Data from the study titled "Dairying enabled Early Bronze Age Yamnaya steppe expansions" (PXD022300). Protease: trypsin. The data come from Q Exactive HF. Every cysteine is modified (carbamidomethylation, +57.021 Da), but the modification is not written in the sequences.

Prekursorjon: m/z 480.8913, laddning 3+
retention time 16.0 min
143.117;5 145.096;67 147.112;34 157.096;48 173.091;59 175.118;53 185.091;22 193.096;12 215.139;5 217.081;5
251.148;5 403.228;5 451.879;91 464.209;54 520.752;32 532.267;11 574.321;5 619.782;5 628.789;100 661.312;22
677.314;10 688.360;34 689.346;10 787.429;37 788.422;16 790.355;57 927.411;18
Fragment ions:
175.118: y1 +R
403.228: y3 +VE
532.267: y4 +Q(deam)
661.312: y5 +E
790.355: y6 +E
927.411: y7 +H
464.209: y7++
520.752: y8++ +L
628.789: y10++ +SQ(deam)
677.314: y11++ +P
451.879: y11+++
185.091: b2 +SP
619.782: y10-H2O++
157.096: a2
217.081: int(SQ(deam))
251.148: int(LH)
Shortlist:
#1 SPSQ(deam)LHEEQ(deam)VER - fairly high
Modifications: deamidation on Q4 and deamidation on Q9
Molecular formula: C59H93N17O25
Calculated monoisotopic mass: 1439.6529 Da
Precursor mass error: -0.5 ppm
Explained intensity: 66%
Observed mass: 1439.652 Da
Order taken from the database: S3-Q4, V10-E11